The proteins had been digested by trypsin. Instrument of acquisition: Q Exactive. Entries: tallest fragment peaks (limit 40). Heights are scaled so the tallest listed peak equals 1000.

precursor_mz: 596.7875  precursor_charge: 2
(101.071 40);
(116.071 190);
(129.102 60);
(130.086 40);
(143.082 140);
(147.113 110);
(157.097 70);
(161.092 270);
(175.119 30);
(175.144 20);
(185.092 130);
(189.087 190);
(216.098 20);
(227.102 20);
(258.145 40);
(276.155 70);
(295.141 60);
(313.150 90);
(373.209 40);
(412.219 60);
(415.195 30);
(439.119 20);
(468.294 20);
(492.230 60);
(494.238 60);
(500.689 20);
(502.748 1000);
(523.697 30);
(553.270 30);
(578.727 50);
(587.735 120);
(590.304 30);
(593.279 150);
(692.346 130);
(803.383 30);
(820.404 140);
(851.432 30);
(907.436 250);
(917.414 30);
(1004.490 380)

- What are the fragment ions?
  101.071: imm. Q | 129.102: y1-H2O | 130.086: y1-NH3 | 147.113: y1 | 157.097: int. PS-CO | 161.092: a2 | 185.092: int. PS | 189.087: b2 | 216.098: int. SQ | 258.145: a3 | 276.155: y2 | 295.141: int. PSQ-H2O | 313.150: int. PSQ | 412.219: int. PSQV | 492.230: y4 | 494.238: y9-NH3²⁺ | 502.748: y9²⁺ | 553.270: y10²⁺ | 593.279: y5 | 692.346: y6 | 803.383: y7-NH3 | 820.404: y7 | 907.436: y8 | 917.414: b9 | 1004.490: y9

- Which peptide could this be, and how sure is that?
  STPSQVTSEEK [secure, 99%]

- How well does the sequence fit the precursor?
  A theoretical m/z of 596.7882 puts the error at -1.2 ppm.

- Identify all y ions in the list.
  y1, y2, y4, y5, y6, y7, y8, y9 and y10.

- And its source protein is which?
  Microtubule-associated protein 1A (Map1a, Q9QYR6), residues 2623 to 2633.